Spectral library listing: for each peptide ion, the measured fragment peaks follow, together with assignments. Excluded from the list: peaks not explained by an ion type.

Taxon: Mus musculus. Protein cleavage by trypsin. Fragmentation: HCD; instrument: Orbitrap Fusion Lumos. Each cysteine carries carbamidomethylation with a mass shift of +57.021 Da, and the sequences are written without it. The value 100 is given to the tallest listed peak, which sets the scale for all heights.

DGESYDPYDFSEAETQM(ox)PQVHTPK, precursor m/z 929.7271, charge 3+
110.071 <18>(immonium H) 129.102 <22>(y(1)-H2O) 136.076 <38>(immonium Y)
145.060 <16>(a(2)) 147.112 <21>(y(1)) 173.056 <39>(b(2))
187.071 <18>(internal GE) 199.071 <15>(internal ES-H2O) 217.081 <17>(internal ES)
223.108 <24>(internal SY-CO) 233.128 <18>(y(4)-NH3^2+) 244.165 <45>(y(2))
251.103 <22>(internal SY) 274.102 <19>(a(3)) 276.100 <21>(internal QM(ox))
284.087 <23>(b(3)-H2O) 302.098 <74>(b(3)) 345.214 <25>(y(3))
366.128 <29>(internal SYD) 371.119 <42>(b(4)-H2O) 376.150 <66>(internal YDP)
389.130 <31>(b(4)) 482.271 <23>(y(4)) 491.174 <19>(internal DPYD)
534.182 <16>(b(5)-H2O) 788.436 <16>(y(7)-H2O) 806.452 <100>(y(7))
873.409 <18>(y(15)^2+) 953.489 <29>(y(8)) 1028.982 <58>(y(18)-CH4SO^2+)
1051.975 <22>(y(18)-H2O^2+) 1060.983 <80>(y(18)^2+) 1118.489 <17>(y(19)^2+)
1182.591 <33>(y(10)) 1247.629 <17>(y(11)-CH4SO) 1311.629 <24>(y(11))
1382.664 <25>(y(12)) 1598.730 <22>(y(14))
Probability: 0.99